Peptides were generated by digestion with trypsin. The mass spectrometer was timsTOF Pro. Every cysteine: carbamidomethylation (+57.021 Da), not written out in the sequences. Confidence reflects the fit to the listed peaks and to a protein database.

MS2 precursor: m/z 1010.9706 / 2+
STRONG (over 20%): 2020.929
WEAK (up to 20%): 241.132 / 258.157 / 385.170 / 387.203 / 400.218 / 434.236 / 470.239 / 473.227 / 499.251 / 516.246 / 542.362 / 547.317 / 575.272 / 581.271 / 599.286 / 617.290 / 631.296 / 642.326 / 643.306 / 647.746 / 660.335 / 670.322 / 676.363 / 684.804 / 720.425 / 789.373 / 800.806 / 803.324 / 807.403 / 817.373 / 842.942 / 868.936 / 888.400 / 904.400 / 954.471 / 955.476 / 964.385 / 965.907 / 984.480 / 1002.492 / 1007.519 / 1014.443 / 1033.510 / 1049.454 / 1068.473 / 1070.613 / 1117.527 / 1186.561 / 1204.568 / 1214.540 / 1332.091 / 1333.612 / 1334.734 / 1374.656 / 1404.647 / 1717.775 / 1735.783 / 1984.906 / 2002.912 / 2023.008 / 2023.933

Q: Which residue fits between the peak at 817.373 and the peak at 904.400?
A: Here the gap is 87.027, a match for serine (S) with its residue mass of 87.032.

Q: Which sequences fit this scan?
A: {"WVTTEAESYFMEIATSR": "99%"}

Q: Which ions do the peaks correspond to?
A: 258.16 (a2), 387.20 (b3), 434.24 (y4), 470.24 (b4-H2O), 547.32 (y5), 599.29 (b5-H2O), 617.29 (b5), 670.32 (b6-H2O), 676.36 (y6), 789.37 (a7), 807.40 (y7), 817.37 (b7), 904.40 (b8), 954.47 (y8), 1049.45 (b9-H2O), 1117.53 (y9), 1186.56 (y10-H2O), 1204.57 (y10), 1214.54 (b10), 1333.61 (y11), 1404.65 (y12), 1717.78 (y15-H2O), 1735.78 (y15), 2020.93 (p)

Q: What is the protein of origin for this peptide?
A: Heme-binding protein 1 (soul5, A0A8C1QLN5, Cyprinus carpio), residues 61 to 77; number of other genes with the same peptide: 2.